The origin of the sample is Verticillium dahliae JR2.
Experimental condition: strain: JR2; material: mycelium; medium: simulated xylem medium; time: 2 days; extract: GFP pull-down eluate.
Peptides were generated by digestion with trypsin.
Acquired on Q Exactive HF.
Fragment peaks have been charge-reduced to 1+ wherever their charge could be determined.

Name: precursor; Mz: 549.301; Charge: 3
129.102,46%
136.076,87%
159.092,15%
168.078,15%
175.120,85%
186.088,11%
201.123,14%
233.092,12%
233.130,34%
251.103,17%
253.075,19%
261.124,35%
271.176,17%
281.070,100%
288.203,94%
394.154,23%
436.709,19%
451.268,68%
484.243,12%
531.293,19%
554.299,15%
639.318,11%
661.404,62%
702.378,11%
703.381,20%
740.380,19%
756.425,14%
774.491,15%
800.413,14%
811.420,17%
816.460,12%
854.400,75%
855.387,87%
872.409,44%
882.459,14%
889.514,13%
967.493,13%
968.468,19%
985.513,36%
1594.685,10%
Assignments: y1 +R = 175.120; y2 +L = 288.203; y3 +Y = 451.268; y5 +LP = 661.404; y6 +L = 774.491; y7 +D = 889.514; b2 +QG = 186.088; b8 = 872.409; b8(2+) = 436.709; y4-17 = 531.293; b2-18 = 168.078; b6-17 = 639.318; b8-18 = 854.400; b8-17 = 855.387; b9-18 = 967.493; b9-17 = 968.468; b9-18(2+) = 484.243; a3 = 271.176; internal PY-28 = 233.130; internal PY = 261.124; imm(Y) = 136.076
Peptide call: QGIKNDTDLLPYLR, probability 0.99
Modified residues: none | Formula: C73H120N20O23 | Theoretical neutral mass: 1644.8835 Da | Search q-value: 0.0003 | Measured neutral mass: 1644.881 Da | Termini: one end was not made by the enzyme